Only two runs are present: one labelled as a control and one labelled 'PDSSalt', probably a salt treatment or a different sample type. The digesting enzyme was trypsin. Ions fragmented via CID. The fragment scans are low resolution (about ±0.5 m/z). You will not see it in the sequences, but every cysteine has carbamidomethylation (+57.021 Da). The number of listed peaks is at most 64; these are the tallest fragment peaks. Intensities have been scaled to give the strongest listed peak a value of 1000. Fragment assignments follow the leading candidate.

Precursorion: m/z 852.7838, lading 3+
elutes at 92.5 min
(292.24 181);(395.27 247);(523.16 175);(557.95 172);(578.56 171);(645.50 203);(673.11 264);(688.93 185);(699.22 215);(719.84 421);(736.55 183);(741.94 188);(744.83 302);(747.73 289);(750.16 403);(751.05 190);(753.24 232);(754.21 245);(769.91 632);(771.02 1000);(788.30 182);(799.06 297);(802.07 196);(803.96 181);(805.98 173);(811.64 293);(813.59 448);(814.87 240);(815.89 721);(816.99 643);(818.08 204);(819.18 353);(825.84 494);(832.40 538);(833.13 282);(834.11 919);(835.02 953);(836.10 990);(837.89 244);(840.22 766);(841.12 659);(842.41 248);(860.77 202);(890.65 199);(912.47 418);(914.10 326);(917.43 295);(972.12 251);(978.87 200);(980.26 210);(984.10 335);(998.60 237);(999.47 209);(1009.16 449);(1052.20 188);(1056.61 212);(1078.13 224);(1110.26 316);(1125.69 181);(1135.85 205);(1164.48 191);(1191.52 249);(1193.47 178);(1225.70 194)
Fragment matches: 395.27 (y_3); 523.16 (y_4); 1056.61 (y_9); 815.89 (y_14^2); 978.87 (y_17^2); 1164.48 (y_21^2); 832.40 (b_15^2); 917.43 (b_17^2); 1110.26 (b_21^2); 1191.52 (b_22^2); 741.94 (b_14-H2O^2)
Best hit: QTVLGTPTEIAIFEYGLSLQGYR [highly likely]
Explained intensity: 16%
Cleavages seen: 10 of 22
Stretches of unproven order: Q1-T2, V3-T6, P7-E9, I10-E14, G16-L17, S18-L19